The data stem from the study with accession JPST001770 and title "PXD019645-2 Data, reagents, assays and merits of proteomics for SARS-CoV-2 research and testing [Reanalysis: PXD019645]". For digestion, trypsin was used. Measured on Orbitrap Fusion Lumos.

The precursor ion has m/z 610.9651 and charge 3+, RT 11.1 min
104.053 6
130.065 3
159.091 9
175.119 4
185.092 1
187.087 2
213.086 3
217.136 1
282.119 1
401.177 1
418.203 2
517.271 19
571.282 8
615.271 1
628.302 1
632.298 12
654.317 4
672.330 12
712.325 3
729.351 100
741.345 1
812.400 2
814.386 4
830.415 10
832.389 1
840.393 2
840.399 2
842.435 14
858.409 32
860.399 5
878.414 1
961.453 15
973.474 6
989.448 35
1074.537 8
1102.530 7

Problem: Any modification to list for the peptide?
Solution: The answer is no.

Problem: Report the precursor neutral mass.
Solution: 1829.873 Da, the result of (m/z minus 1.00728) times 3.

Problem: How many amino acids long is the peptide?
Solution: Number of residues: 15.

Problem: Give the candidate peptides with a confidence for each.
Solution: LRGEDTWMLPDVNER
Confidence: 99%
Close rivals: none

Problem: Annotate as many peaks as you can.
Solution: imm. M = 104.053; imm. W = 159.091; y1 = 175.119; internal PD-CO = 185.092; internal PD = 213.086; y3-NH3 = 401.177; y3 = 418.203; y4 = 517.271; b5 = 571.282; y5-NH3 = 615.271; y5 = 632.298; b6-H2O = 654.317; b6 = 672.330; y6-NH3 = 712.325; y6 = 729.351; a7 = 830.415; b7-H2O = 840.399; y7 = 842.435; b7 = 858.409; a8 = 961.453; y8 = 973.474; b8 = 989.448; a9 = 1074.537; b9 = 1102.530

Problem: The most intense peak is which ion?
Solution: At m/z 729.351: y6, corresponding to the last 6 residues (PDVNER), charge 1+.

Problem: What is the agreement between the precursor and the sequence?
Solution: The m/z calculates to 610.9650, so the error is +0.2 ppm.

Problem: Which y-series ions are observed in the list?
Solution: y1, y3, y4, y5, y6, y7 and y8.

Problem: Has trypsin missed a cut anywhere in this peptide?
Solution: 1 left uncut: after R2.